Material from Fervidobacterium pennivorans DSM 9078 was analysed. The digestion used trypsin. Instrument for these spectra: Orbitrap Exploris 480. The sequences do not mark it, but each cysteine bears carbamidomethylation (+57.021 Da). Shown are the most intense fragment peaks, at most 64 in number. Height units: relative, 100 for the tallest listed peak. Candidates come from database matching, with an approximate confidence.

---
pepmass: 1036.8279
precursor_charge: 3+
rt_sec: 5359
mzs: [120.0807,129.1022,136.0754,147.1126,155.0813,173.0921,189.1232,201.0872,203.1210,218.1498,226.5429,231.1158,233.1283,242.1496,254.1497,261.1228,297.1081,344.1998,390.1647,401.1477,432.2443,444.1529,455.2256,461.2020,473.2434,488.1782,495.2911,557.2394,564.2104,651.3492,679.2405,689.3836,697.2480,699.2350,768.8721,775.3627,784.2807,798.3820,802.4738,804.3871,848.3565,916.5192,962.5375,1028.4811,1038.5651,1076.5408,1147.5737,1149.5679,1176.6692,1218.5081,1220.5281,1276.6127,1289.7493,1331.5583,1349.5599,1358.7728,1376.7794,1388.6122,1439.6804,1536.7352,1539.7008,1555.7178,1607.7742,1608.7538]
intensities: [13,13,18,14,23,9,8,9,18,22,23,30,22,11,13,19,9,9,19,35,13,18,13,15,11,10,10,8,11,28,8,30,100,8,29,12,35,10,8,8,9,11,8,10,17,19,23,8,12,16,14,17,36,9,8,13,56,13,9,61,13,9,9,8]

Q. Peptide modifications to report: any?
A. Modifications to report: none.

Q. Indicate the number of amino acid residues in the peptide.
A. Number of residues: 29.

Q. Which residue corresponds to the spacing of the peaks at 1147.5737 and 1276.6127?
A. Here the gap is 129.0390, a match for glutamate (E) with its residue mass of 129.0426.

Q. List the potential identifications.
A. MVIESTNPCGEIGLAPYEACNLGSIDVAK
Chance of being right: 99%

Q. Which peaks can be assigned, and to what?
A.
- y(1)+ +K, 147.1126
- y(2)+ +A, 218.1498
- y(4)+ +DV, 432.2443
- y(7)+ +GSI, 689.3836
- y(8)+ +L, 802.4738
- y(9)+ +N, 916.5192
- y(10)+ +C, 1076.5408
- y(11)+ +A, 1147.5737
- y(12)+ +E, 1276.6127
- y(13)+ +Y, 1439.6804
- y(14)+ +P, 1536.7352
- y(14)++, 768.8721
- y(15)+ +A, 1607.7742
- y(15)++, 804.3871
- b(2)+ +MV, 231.1158
- b(3)+ +I, 344.1998
- b(4)+ +E, 473.2434
- b(7)+ +STN, 775.3627
- b(11)+, 1218.5081
- b(13)+ +IG, 1388.6122
- y(1)-H2O+, 129.1022
- b(4)-H2O+, 455.2256
- b(15)-NH3+, 1555.7178
- a(2)+, 203.1210
- GLA internal, 242.1496
- PYE internal, 390.1647
- PCGE internal, 444.1529
- APYE internal, 461.2020
- PCGEI internal, 557.2394
- immonium Y, 136.0754